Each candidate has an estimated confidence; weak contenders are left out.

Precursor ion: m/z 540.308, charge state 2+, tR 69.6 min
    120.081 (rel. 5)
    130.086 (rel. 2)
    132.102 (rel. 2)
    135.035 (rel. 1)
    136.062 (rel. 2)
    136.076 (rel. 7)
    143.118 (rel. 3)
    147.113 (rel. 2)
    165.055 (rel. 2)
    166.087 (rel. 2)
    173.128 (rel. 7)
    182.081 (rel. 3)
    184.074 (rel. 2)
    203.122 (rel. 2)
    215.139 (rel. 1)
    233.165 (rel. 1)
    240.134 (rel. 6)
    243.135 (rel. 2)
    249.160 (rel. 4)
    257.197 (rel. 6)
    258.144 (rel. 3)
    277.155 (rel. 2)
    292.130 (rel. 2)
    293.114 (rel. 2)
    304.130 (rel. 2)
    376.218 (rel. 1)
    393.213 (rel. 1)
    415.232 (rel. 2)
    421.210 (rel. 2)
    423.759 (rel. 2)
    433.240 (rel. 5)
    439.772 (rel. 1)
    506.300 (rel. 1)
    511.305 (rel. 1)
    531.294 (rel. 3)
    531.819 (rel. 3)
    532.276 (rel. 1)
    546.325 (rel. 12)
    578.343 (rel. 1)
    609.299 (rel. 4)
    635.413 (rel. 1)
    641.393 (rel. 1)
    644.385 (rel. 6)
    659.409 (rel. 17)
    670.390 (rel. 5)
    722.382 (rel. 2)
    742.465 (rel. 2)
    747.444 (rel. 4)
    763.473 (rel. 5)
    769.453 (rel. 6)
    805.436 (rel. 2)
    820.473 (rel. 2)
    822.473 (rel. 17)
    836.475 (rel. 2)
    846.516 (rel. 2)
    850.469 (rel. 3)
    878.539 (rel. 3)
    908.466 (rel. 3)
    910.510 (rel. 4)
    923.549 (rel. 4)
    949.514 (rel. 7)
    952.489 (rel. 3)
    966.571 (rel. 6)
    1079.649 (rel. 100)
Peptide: GSLYILGTQK
Reliability: 0.99
Modifications: none
Calculated mass: 1078.6023 Da
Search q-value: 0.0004
Species: Homo sapiens
Measured neutral mass: 1078.601 Da
Matched peaks:
130.086: y1-NH3
136.076: Imm-Y
147.113: y1
240.134: b3-H2O
258.144: b3
376.218: y3
393.213: a4
415.232: y4-H2O
421.210: b4
433.240: y4
546.325: y5
641.393: y6-H2O
659.409: y6
805.436: b8
822.473: y7

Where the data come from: The sample material stems from Homo sapiens. The sample: material: primary tumor tissue (colon); clinical group: colorectal adenocarcinoma; extract: HLA class I peptides (W6/32 immunoprecipitation). These are peptides measured without any protease digest. Analysis was carried out on Orbitrap Ascend.